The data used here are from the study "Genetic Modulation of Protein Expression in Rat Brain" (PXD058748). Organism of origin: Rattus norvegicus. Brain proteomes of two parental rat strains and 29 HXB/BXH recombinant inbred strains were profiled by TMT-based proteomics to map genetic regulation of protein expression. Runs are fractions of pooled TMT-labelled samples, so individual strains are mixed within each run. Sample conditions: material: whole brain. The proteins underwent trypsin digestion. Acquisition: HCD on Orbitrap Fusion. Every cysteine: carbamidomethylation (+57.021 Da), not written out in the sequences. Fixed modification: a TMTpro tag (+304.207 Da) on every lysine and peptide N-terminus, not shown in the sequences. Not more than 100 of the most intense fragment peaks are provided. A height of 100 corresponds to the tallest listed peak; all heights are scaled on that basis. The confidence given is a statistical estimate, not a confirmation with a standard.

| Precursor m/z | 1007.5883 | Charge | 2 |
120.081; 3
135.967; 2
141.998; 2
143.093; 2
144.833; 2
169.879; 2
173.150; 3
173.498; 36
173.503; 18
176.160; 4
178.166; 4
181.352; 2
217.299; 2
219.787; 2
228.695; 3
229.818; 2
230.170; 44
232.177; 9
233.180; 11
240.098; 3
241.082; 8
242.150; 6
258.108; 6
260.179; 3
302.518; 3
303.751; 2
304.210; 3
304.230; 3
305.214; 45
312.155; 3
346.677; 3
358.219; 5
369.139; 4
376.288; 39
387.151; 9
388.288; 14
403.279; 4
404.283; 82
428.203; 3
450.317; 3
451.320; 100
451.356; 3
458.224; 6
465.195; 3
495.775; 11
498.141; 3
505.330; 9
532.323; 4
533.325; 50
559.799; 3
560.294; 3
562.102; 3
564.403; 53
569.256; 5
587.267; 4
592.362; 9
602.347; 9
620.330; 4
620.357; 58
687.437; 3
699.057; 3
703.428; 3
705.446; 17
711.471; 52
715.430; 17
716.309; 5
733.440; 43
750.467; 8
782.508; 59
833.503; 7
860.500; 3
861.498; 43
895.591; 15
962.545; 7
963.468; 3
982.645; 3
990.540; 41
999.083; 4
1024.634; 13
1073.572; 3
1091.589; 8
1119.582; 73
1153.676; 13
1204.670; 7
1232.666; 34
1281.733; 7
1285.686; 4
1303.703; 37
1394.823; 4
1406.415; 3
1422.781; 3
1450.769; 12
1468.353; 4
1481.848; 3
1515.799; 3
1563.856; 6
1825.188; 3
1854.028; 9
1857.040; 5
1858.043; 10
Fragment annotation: y1+ +K (451.320); y2+ +L (564.403); y3+ +F (711.471); y4+ +A (782.508); y5+ +I (895.591); y6+ +E (1024.634); y7+ +E (1153.676); y8+ +Q (1281.733); y9+ +L (1394.823); y10+ +S (1481.848); b1+ +V (404.283); b2+ +E (533.325); b3+ +S (620.357); b4+ +L (733.440); b5+ +Q (861.498); b6+ +E (990.540); b7+ +E (1119.582); b8+ +I (1232.666); b9+ +A (1303.703); b10+ +F (1450.769); b11+ +L (1563.856); b3-H2O+ (602.347); b4-H2O+ (715.430); b9-H2O+ (1285.686); a1+ (376.288); a2+ (505.330); a3+ (592.362); a4+ (705.446); a5+ (833.503); a6+ (962.545); a7+ (1091.589); a8+ (1204.670); a10+ (1422.781); prec-NH3++ (999.083); int(QE-H2O) (240.098); int(LQ) (242.150); int(QE) (258.108); int(QEE-H2O) (369.139); int(QEE) (387.151); int(ESLQ) (458.224); immonium F (120.081); intact tag (305.214)
Peptide: VESLQEEIAFLK, 99%
Molecular formula: C80[13C]14H154N16[15N]4O27; Calculated monoisotopic mass: 2013.1643 Da; Bond coverage: 11 of 11; Protein: Vimentin (Vim, P31000); Measured neutral mass: 2013.162 Da; Residues whose order the peaks leave open: none